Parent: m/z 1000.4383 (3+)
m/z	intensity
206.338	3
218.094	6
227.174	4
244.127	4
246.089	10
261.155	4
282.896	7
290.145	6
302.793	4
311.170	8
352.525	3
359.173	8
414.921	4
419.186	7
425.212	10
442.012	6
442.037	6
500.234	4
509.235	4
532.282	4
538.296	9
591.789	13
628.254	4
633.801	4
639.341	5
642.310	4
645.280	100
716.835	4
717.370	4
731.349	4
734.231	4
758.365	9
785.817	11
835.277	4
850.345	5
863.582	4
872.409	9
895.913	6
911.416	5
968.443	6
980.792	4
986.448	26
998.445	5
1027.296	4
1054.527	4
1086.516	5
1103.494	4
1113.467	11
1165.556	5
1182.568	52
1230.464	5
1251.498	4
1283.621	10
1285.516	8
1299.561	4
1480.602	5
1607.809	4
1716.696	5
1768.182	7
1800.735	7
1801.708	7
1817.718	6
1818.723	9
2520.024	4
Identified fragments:
218.094	a_2
246.089	b_2
290.145	y_2
311.170	internal PVN
359.173	b_3
419.186	y_3
425.212	internal PVNN
538.296	internal PVNNI
591.789	y_10 2+
628.254	y_5-NH3
633.801	y_11-NH3 2+
642.310	y_11 2+
645.280	y_5
758.365	y_6
785.817	b_15-NH3 2+
872.409	y_7
911.416	b_7
968.443	y_8-H2O
986.448	y_8
998.445	b_8
1113.467	b_9
1165.556	y_10-NH3
1182.568	y_10
1283.621	y_11
1285.516	b_11
1716.696	b_16
1817.718	b_17
1818.723	b_17 iso1
ID: NMITQHWSDGDGSGTETPVNNIPEEDR
P(correct): 0.99
Other contenders: none
Theoretical neutral mass: 2998.2999 Da
Matched intensity: 69%
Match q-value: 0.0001
Taxon: Sparus aurata

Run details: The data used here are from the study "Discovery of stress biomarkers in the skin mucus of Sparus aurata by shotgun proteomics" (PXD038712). The sample is from Sparus aurata. Recorded for this sample: material: skin mucus; treatment: hypoxia. Proteolysis: trypsin. Instrument: Q Exactive.